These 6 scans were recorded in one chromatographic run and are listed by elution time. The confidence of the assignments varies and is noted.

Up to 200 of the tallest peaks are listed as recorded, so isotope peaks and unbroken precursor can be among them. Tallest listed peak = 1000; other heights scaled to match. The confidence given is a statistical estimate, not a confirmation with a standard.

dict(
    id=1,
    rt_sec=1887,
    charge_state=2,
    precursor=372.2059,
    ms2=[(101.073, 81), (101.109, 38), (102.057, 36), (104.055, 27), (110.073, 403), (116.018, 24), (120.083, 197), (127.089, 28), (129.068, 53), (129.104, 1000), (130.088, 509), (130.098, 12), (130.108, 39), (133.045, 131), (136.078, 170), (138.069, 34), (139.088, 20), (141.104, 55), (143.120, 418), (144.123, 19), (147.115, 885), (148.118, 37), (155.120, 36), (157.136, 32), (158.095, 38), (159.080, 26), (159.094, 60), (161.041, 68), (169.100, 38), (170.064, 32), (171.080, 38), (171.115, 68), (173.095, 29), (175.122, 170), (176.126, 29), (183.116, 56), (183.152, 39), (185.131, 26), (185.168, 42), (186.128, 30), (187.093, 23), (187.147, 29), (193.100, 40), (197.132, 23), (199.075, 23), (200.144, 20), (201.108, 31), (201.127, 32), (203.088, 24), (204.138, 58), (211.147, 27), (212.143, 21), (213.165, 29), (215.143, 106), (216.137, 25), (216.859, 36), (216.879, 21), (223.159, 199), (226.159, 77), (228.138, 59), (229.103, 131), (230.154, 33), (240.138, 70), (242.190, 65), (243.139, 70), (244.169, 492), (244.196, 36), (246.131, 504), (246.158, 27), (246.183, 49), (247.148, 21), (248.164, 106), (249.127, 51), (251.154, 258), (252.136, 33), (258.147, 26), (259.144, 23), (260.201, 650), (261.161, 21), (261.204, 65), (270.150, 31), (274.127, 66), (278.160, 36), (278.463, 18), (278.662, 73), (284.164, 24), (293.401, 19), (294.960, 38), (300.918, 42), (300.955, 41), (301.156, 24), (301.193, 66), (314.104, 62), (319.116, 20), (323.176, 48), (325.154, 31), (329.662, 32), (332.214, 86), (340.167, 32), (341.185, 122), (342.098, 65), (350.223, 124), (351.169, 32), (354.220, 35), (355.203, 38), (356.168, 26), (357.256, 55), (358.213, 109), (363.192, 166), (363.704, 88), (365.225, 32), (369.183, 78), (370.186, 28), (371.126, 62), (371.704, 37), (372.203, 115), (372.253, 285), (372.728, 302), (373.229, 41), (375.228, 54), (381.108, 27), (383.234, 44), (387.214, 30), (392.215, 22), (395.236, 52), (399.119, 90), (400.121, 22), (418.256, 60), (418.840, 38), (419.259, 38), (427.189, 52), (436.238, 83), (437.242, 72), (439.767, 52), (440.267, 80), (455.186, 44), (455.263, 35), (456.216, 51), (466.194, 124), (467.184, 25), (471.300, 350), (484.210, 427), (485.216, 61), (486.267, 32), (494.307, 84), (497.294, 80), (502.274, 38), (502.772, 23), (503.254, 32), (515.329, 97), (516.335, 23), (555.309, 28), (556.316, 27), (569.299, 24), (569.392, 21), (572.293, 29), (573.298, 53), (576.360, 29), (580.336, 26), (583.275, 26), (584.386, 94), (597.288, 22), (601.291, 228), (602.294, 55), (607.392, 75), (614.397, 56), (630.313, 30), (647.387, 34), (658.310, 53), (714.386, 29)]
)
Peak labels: {"147.115": "y1+", "260.201": "y2+", "375.228": "y3+", "573.298": "y5+", "171.115": "b2+", "240.138": "b3+", "369.183": "b4+", "484.210": "b5+", "129.104": "y1-H2O+", "130.088": "y1-NH3+", "242.190": "y2-H2O+", "486.267": "y4-H2O+", "351.169": "b4-H2O+", "143.120": "a2+", "212.143": "a3+", "341.185": "a4+", "456.216": "a5+", "372.203": "precursor++", "314.104": "internal-S(-18.01)ED", "427.189": "internal-IS(-18.01)ED", "101.109": "imm. K", "102.057": "imm. E", "130.108": "y1-H2O+ isotope", "144.123": "a2+ isotope", "148.118": "y1+ isotope", "261.204": "y2+ isotope", "370.186": "b4+ isotope", "485.216": "b5+ isotope"}
Peptide candidates:
* GIS(-18.01)EDIK (prob. 0.45)
* GISE(-18.01)DIK (prob. 0.40)
Localization is not certain.
Protein: DNA-binding response regulator (BTBSAS_60094, A0A1D2KG87) | Organism: Brochothrix thermosphacta

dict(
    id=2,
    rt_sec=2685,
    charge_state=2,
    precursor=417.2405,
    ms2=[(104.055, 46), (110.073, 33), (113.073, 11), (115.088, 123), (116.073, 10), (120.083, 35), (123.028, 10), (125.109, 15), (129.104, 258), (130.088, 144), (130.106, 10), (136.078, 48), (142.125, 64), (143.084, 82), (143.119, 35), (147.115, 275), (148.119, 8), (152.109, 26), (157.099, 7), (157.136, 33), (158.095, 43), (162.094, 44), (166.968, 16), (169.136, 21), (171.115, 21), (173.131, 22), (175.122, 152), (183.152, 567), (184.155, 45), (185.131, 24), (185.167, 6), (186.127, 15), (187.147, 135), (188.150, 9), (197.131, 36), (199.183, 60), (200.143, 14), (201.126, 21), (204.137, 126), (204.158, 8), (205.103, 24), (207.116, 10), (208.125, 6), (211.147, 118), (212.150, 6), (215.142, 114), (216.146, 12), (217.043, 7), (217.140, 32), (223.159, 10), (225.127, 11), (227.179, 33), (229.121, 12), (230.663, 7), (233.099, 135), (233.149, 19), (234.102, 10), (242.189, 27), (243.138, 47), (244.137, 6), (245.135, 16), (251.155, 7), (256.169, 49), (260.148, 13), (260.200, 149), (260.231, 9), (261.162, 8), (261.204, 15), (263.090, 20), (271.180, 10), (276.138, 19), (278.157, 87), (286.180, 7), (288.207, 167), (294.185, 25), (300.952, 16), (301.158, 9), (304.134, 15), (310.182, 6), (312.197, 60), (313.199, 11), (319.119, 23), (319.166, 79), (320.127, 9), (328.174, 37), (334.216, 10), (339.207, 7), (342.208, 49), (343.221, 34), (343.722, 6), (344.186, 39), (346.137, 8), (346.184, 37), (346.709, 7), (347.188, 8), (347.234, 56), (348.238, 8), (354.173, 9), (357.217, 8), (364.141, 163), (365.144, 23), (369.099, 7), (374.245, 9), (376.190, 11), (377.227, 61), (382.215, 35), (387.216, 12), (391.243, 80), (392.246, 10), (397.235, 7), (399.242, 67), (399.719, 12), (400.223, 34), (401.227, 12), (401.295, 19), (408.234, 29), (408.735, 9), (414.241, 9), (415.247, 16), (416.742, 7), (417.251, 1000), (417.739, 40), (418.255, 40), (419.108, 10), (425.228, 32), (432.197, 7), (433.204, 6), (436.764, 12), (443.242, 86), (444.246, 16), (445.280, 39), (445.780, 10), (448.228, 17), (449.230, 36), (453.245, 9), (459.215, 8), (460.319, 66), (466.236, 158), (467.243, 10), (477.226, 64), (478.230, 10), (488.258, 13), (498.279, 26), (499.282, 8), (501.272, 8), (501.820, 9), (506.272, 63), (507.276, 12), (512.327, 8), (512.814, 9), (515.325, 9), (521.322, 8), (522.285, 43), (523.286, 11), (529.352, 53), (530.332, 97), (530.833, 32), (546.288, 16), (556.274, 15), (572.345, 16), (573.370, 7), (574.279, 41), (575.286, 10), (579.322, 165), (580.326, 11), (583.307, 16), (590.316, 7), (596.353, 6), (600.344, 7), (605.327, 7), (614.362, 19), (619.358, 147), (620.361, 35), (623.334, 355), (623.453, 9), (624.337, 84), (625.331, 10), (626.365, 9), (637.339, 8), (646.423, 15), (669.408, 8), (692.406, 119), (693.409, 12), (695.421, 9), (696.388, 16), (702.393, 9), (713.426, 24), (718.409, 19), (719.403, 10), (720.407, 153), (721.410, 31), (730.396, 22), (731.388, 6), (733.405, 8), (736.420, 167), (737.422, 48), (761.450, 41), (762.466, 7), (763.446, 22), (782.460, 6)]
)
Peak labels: {"147.115": "y1+", "260.200": "y2+", "391.243": "y3+", "522.285": "y4+", "623.334": "y5+", "736.420": "y6+", "211.147": "b2+", "312.197": "b3+", "443.242": "b4+", "574.279": "b5+", "129.104": "y1-H2O+", "130.088": "y1-NH3+", "242.189": "y2-H2O+", "605.327": "y5-H2O+", "718.409": "y6-H2O+", "294.185": "b3-H2O+", "425.228": "b4-H2O+", "556.274": "b5-H2O+", "183.152": "a2+", "546.288": "a5+", "408.234": "precursor-H2O++", "328.174": "internal-ITM-H2O", "346.184": "internal-ITM", "364.141": "internal-TMM", "477.226": "internal-ITMM", "104.055": "imm. M", "130.106": "y1-H2O+ isotope", "148.119": "y1+ isotope", "184.155": "a2+ isotope", "212.150": "b2+ isotope", "261.204": "y2+ isotope", "313.199": "b3+ isotope", "347.188": "internal-ITM isotope", "365.144": "internal-TMM isotope", "392.246": "y3+ isotope", "408.735": "precursor-H2O++ isotope", "444.246": "b4+ isotope", "478.230": "internal-ITMM isotope", "523.286": "y4+ isotope", "575.286": "b5+ isotope", "624.337": "y5+ isotope", "737.422": "y6+ isotope"}
Peptide candidates:
* PITMMIK (prob. 0.99)
Molecular formula: C37H68N8O9S2 | Backbone bonds with an ion: 6 of 6 | Protein: Valine--tRNA ligase (valS, A0A291C1F8) | Organism: Brochothrix thermosphacta

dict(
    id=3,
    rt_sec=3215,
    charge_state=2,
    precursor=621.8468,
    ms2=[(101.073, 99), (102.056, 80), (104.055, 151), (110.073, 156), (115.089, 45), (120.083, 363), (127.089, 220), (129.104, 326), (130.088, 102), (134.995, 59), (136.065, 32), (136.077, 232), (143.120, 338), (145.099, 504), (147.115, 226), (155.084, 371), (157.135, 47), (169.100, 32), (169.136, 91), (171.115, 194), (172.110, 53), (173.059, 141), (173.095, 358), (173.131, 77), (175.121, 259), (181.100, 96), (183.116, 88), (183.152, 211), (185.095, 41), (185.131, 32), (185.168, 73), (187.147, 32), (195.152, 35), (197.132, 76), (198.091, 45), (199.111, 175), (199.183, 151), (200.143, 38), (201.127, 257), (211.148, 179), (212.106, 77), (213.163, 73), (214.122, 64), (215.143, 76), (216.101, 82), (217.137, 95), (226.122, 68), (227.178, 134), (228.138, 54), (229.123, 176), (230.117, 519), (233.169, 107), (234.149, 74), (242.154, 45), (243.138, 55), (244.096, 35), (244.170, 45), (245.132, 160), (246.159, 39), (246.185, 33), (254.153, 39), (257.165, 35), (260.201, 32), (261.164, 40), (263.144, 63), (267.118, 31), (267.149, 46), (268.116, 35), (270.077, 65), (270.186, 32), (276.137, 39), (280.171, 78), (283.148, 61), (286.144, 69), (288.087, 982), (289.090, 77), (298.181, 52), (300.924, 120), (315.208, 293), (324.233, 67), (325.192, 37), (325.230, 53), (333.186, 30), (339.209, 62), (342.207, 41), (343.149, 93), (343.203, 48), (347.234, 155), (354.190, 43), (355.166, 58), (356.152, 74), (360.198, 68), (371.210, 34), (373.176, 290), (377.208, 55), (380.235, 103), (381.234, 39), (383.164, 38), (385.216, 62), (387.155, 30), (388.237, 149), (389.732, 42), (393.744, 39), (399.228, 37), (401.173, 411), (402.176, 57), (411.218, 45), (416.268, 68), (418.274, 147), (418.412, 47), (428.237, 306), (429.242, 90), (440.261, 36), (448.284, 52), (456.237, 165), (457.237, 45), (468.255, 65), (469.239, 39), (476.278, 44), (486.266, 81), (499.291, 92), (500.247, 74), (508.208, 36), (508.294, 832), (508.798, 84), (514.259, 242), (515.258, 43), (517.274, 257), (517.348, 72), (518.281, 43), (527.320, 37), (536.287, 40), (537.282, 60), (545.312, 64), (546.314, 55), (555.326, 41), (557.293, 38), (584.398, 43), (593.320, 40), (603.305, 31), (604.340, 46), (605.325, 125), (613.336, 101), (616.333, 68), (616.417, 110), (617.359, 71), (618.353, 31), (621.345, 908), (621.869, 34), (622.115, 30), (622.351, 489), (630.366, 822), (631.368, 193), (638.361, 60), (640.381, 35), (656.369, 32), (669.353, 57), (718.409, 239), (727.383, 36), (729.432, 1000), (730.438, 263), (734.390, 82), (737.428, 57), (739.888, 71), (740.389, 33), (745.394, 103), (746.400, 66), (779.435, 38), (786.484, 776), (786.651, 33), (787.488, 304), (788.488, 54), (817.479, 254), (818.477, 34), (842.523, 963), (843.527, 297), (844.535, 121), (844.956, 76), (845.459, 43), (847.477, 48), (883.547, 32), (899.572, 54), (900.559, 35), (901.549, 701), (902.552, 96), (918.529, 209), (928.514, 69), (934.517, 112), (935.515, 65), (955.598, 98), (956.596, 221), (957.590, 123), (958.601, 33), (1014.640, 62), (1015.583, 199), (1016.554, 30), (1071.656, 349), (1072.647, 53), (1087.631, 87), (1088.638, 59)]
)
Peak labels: {"175.121": "y1+", "388.237": "y3+", "517.274": "y4+", "630.366": "y5+", "729.432": "y6+", "842.523": "y7+", "955.598": "y8+", "173.059": "b2+", "288.087": "b3+", "401.173": "b4+", "514.259": "b5+", "257.165": "y2-NH3+", "371.210": "y3-NH3+", "500.247": "y4-NH3+", "555.326": "y10-H2O++", "270.077": "b3-H2O+", "383.164": "b4-H2O+", "373.176": "a4+", "486.266": "a5+", "613.336": "precursor-NH3++", "286.144": "internal-GDI", "342.207": "internal-DIL", "399.228": "internal-GDIL", "102.056": "imm. E", "289.090": "b3+ isotope", "402.176": "b4+ isotope", "515.258": "b5+ isotope", "518.281": "y4+ isotope", "631.368": "y5+ isotope", "730.438": "y6+ isotope", "843.527": "y7+ isotope", "844.535": "y7+ 2nd isotope"}
Peptide candidates:
* DGDILVLENVR (prob. 0.99)
Molecular formula: C53H91N15O19 | Backbone bonds with an ion: 8 of 10 | Protein: Phosphoglycerate kinase (pgk, A0A1D2KJJ8) | Organism: Brochothrix thermosphacta | Termini: one end was not made by the enzyme

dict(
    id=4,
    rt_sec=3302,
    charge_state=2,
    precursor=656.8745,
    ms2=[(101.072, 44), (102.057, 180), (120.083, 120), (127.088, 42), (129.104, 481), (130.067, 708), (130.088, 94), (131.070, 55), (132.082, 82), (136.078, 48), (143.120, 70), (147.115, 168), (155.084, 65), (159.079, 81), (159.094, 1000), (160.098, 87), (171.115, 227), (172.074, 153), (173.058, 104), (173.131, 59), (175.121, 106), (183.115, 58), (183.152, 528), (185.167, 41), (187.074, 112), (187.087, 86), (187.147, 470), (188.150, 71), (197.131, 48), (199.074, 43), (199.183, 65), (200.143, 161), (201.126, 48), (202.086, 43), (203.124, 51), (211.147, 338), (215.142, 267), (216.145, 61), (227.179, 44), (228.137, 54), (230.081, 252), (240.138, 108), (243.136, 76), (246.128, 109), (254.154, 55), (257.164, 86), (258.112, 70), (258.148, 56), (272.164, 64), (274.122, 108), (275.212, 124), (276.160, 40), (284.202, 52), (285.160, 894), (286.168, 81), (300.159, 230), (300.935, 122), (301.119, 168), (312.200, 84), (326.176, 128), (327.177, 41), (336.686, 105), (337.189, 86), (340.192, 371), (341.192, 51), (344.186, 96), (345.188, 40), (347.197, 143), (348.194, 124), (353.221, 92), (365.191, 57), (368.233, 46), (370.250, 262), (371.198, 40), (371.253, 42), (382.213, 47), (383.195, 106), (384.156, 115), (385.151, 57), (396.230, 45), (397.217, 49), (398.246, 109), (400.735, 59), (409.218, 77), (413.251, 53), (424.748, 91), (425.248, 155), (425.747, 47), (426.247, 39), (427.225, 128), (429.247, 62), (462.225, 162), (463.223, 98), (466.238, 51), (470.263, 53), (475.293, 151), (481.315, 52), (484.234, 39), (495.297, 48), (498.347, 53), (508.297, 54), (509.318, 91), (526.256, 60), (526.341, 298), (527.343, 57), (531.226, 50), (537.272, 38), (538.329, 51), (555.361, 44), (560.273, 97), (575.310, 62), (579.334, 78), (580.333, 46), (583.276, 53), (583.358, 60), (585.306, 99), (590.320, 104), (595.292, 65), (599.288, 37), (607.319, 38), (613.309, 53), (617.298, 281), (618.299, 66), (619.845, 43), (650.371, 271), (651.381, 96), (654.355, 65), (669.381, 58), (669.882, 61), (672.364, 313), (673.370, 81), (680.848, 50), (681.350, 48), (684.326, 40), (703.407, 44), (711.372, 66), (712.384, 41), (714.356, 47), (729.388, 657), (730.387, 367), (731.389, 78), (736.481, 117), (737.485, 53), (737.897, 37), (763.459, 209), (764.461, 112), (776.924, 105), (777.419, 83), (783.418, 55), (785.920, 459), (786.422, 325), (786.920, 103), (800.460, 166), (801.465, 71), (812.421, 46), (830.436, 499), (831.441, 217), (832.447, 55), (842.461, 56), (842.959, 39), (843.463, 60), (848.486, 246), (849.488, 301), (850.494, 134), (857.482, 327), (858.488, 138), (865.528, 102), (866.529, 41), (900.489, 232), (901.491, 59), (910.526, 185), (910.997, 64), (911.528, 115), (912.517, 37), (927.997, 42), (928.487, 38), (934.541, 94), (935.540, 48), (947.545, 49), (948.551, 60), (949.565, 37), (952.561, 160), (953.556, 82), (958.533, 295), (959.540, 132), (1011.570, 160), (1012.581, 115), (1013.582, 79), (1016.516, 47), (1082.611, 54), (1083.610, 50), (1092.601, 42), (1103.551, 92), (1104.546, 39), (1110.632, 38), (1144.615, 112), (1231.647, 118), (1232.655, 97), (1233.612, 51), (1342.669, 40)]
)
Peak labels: {"147.115": "y1+", "348.194": "y4+", "560.273": "y6+", "617.298": "y7+", "843.463": "y9+", "900.489": "y10+", "187.074": "b2+", "300.159": "b3+", "413.251": "b4+", "470.263": "b5+", "583.358": "b6+", "129.104": "y1-H2O+", "130.088": "y1-NH3+", "599.288": "y7-H2O+", "619.845": "y13-NH3++", "159.079": "a2+", "272.164": "a3+", "555.361": "a6+", "102.057": "imm. E", "618.299": "y7+ isotope", "901.491": "y10+ isotope"}
Peptide candidates:
* GEILGLLGPN(+0.98)GSGK (prob. 0.55)

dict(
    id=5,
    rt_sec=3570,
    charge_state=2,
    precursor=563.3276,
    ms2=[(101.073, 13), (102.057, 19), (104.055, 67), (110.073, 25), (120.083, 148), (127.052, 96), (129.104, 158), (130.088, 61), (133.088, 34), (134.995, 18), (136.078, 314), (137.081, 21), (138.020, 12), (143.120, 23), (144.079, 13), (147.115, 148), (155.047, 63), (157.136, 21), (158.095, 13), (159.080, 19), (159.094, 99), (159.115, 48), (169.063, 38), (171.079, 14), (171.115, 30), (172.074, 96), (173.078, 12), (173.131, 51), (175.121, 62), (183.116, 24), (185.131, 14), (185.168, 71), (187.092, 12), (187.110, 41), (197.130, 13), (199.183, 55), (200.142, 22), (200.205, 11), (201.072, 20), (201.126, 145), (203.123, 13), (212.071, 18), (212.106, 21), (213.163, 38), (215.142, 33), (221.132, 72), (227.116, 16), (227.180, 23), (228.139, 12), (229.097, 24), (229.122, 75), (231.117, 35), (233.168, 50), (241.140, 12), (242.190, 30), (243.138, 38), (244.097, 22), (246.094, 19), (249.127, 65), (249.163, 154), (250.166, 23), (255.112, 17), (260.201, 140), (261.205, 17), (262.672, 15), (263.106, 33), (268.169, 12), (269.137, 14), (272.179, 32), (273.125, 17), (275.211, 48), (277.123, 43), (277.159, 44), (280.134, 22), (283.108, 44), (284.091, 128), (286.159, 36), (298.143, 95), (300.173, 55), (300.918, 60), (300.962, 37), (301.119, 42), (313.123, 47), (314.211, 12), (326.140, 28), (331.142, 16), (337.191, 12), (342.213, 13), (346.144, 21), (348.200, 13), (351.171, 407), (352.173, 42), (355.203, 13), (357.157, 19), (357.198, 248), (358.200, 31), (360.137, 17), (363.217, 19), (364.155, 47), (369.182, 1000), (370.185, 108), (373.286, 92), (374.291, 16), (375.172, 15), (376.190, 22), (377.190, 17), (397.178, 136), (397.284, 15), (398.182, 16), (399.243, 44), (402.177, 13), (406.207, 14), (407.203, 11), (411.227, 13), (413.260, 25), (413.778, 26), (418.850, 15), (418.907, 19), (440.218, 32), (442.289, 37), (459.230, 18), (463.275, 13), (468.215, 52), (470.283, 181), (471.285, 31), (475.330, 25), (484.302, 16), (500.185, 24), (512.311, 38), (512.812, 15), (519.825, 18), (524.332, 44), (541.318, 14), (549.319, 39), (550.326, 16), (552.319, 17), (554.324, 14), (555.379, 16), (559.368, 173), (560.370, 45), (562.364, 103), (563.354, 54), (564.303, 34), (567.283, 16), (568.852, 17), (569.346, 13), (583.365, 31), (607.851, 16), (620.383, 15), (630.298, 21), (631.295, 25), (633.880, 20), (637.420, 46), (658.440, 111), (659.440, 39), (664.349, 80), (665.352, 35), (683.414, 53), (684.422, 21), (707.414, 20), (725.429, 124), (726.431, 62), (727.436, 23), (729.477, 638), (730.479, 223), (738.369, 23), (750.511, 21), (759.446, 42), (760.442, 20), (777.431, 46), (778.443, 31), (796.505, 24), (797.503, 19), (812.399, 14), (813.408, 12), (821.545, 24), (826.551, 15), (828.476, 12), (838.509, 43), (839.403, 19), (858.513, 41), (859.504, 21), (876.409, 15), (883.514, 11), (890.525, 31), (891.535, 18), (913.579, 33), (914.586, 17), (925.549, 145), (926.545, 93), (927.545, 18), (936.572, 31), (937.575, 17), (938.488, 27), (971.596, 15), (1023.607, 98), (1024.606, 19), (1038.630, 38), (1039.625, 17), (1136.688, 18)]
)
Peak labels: {"147.115": "y1+", "260.201": "y2+", "373.286": "y3+", "559.368": "y4+", "658.440": "y5+", "729.477": "y6+", "169.063": "b2+", "284.091": "b3+", "397.178": "b4+", "468.215": "b5+", "567.283": "b6+", "129.104": "y1-H2O+", "130.088": "y1-NH3+", "242.190": "y2-H2O+", "369.182": "a4+", "440.218": "a5+", "554.324": "precursor-H2O++", "326.140": "internal-D(-18.01)DI", "357.198": "internal-AVW", "399.243": "internal-VWL", "413.260": "internal-WLL", "470.283": "internal-IAVW", "159.094": "imm. W", "261.205": "y2+ isotope", "358.200": "internal-AVW isotope", "370.185": "a4+ isotope", "374.291": "y3+ isotope", "398.182": "b4+ isotope", "471.285": "internal-IAVW isotope", "560.370": "y4+ isotope", "659.440": "y5+ isotope", "730.479": "y6+ isotope"}
Peptide candidates:
* AD(-18.01)DIAVWLLK (prob. 0.70)
* ADD(-18.01)IAVWLLK (prob. 0.15)
Localization is not certain.

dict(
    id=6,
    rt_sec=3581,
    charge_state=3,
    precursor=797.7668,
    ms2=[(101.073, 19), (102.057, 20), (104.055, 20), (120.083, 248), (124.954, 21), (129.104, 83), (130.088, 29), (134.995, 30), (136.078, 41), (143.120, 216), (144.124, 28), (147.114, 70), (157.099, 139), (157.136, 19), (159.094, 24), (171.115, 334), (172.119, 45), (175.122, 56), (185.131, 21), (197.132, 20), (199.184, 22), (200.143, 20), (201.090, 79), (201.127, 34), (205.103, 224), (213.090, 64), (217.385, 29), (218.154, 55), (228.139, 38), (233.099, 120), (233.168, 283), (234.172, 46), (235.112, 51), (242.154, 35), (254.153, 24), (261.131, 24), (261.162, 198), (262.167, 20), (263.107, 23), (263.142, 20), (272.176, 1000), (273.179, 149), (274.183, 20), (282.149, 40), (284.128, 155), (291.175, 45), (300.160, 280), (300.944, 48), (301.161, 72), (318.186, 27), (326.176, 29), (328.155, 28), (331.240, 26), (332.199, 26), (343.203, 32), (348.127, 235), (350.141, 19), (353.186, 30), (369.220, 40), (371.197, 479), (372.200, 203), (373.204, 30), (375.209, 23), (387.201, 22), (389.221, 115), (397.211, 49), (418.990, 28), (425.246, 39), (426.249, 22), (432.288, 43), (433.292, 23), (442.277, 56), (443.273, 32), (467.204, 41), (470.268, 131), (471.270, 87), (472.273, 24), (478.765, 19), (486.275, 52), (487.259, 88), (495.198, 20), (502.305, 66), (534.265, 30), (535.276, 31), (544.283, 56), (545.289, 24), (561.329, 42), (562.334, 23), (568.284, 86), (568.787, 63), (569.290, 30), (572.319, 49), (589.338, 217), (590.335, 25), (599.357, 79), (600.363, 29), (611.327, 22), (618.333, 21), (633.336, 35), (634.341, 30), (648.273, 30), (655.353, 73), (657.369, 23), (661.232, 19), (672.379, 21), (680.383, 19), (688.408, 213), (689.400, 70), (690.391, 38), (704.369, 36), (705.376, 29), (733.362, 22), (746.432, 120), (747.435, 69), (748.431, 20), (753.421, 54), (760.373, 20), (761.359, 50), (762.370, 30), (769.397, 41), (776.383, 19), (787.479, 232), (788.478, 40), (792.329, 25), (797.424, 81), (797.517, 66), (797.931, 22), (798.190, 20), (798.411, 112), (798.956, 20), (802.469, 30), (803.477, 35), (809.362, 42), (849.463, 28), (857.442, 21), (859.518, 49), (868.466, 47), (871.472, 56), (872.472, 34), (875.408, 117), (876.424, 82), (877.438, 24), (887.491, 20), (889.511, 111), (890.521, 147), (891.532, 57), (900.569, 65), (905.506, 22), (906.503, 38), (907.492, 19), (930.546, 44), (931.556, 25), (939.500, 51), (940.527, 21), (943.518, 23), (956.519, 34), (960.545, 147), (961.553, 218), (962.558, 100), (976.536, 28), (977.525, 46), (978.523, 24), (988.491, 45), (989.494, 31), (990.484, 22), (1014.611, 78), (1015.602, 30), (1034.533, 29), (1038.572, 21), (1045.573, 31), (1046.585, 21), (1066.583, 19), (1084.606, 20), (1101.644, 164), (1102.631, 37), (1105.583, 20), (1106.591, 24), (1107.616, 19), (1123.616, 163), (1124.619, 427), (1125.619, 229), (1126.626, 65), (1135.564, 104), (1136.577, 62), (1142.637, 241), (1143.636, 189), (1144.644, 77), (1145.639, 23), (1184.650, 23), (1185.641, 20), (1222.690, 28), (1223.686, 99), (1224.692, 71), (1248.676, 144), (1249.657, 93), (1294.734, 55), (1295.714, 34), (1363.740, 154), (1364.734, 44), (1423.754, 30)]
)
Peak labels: {"175.122": "y1+", "272.176": "y2+", "387.201": "y3+", "486.275": "y4+", "599.357": "y5+", "746.432": "y6+", "859.518": "y7+", "930.546": "y8+", "1045.573": "y9+", "1142.637": "y10+", "261.162": "b2+", "318.186": "b3+", "375.209": "b4+", "1135.564": "b10+", "568.284": "b10++", "291.175": "y5-H2O++", "1124.619": "y10-H2O+", "1184.650": "b11-CH4SO+", "233.168": "a2+", "228.139": "internal-LGG", "284.128": "internal-PDA", "300.160": "internal-DAL", "326.176": "internal-DIP", "332.199": "internal-ALF", "397.211": "internal-IPDA", "425.246": "internal-IVDP", "544.283": "internal-PDALF", "657.369": "internal-PDALFI", "101.073": "imm. Q", "102.057": "imm. E", "104.055": "imm. M", "120.083": "imm. F", "234.172": "a2+ isotope", "262.167": "b2+ isotope", "273.179": "y2+ isotope", "274.183": "y2+ 2nd isotope", "301.161": "internal-DAL isotope", "426.249": "internal-IVDP isotope", "545.289": "internal-PDALF isotope", "568.787": "b10++ isotope", "569.290": "b10++ 2nd isotope", "600.363": "y5+ isotope", "747.435": "y6+ isotope", "931.556": "y8+ isotope", "1046.585": "y9+ isotope", "1125.619": "y10-H2O+ isotope", "1126.626": "y10-H2O+ 2nd isotope", "1136.577": "b10+ isotope", "1143.636": "y10+ isotope", "1144.644": "y10+ 2nd isotope", "1145.639": "y10+ 3rd isotope"}
Peptide candidates:
* FLGGIKEM(+15.99)QDIPDALFIVDPR picked at isotope +1 (prob. 0.99)
Molecular formula: C109H172N26O32S | Backbone bonds with an ion: 14 of 20 | Protein: Small ribosomal subunit protein uS2 (rpsB, A0A1D2K665) | Organism: Brochothrix thermosphacta

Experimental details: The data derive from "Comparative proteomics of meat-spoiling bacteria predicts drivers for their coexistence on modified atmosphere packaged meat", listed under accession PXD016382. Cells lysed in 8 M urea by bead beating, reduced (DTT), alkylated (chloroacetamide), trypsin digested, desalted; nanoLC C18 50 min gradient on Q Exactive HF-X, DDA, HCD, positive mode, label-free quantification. The sample: material: bacterial cells; medium: meat simulation medium; time: exponential growth phase. Digestion of the proteins employed trypsin. MS2 spectra: HCD, acquired on Q Exactive HF-X.